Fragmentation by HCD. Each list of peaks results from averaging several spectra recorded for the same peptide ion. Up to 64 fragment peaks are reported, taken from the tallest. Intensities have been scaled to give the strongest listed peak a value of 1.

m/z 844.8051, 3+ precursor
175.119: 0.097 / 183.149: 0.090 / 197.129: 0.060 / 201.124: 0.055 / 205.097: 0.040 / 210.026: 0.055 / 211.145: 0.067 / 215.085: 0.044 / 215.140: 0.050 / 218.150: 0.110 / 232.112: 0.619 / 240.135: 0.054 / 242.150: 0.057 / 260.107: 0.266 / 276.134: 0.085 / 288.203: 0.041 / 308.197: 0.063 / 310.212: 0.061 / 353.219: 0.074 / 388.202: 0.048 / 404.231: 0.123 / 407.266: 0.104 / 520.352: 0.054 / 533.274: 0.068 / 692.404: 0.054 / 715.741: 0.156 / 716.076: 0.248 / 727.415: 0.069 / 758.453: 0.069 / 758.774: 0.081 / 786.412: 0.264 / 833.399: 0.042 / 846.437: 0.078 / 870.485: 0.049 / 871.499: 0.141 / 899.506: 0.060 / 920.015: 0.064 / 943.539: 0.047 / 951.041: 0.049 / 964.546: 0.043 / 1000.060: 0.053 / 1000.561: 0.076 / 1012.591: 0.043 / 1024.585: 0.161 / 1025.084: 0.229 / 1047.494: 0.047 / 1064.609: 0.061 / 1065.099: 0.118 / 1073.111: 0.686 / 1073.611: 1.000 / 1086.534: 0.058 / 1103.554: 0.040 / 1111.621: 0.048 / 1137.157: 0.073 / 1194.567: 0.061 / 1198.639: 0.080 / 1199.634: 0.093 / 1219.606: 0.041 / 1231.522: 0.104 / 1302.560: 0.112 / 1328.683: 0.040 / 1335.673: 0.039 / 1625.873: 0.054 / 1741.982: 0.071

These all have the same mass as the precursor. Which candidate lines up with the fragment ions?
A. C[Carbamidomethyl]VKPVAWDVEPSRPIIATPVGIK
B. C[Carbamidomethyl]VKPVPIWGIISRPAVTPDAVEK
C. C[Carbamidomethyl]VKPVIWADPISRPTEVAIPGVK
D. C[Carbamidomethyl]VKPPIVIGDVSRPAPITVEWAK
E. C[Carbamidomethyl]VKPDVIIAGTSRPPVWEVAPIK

Choice D, C[Carbamidomethyl]VKPPIVIGDVSRPAPITVEWAK. For the b and y ions, the match counts are 5 for A, 5 for B, 5 for C, 13 for D and 5 for E.

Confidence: 0.99
Identified fragments:
m/z 183.149: internal PI-CO
m/z 197.129: internal IT-H2O
m/z 201.124: y2-NH3
m/z 211.145: internal PI
m/z 215.140: internal IT
m/z 218.150: y2
m/z 232.112: a2
m/z 260.107: b2
m/z 308.197: internal PPI
m/z 310.212: internal PIV
m/z 388.202: b3
m/z 404.231: y3
m/z 407.266: internal PPIV
m/z 520.352: internal PPIVI
m/z 533.274: y4
m/z 715.741: y20+++
m/z 716.076: y20+++ isotope
m/z 727.415: y13++
m/z 951.041: b18++
m/z 1024.585: y19++
m/z 1025.084: y19++ isotope
m/z 1065.099: b20++
m/z 1073.111: y20++
m/z 1073.611: y20++ isotope
m/z 1111.621: y10
m/z 1137.157: y21++
m/z 1625.873: y15